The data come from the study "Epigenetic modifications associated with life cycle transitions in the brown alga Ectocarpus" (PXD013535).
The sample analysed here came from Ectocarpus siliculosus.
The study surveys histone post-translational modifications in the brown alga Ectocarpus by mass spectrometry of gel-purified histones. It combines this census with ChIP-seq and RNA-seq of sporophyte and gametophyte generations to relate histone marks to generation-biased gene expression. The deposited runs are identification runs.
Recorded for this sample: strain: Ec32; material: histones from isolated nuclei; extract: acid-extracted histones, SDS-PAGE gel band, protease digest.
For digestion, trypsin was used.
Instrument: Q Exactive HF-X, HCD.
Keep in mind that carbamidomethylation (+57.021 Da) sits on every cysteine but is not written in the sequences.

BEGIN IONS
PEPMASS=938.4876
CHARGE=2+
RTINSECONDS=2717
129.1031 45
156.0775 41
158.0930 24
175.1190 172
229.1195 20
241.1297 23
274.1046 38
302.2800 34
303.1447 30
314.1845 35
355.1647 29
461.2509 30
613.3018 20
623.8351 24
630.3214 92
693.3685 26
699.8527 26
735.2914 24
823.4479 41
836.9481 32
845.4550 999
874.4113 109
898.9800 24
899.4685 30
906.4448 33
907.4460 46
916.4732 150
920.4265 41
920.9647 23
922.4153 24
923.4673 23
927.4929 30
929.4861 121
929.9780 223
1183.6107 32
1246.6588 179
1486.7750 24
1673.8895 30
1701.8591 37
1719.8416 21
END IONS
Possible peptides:
1. ADSVTRPTNQINTFGVR: probable, 90%
Molecular formula: C79H130N26O27
Error: +0.4 ppm
Share of listed intensity explained: 72%
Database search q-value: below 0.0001
Protein match: Uncharacterized protein (Esi_0041_0117, D8LMW4)
Protein positions: 1175-1191
Taxon: Ectocarpus siliculosus
Measured neutral mass: 1874.961 Da
Residues the ladder does not order: A1-D2, V4-R6, P7-I11, N12-T13, F14-V16
Matched peaks: 158.0930 = y1-NH3+, 175.1190 = y1+, 274.1046 = b3+, 314.1845 = y3-NH3+, 355.1647 = b4-H2O+, 461.2509 = y4-NH3+, 613.3018 = b6-NH3+, 623.8351 = y11++, 630.3214 = b6+, 693.3685 = y6+, 699.8527 = b13++, 836.9481 = y15-NH3++, 845.4550 = y15++, 929.4861 = prec-H2O++, 929.9780 = prec-NH3++, 1183.6107 = b11+, 1246.6588 = y11+, 1486.7750 = y13-NH3+, 1701.8591 = b16+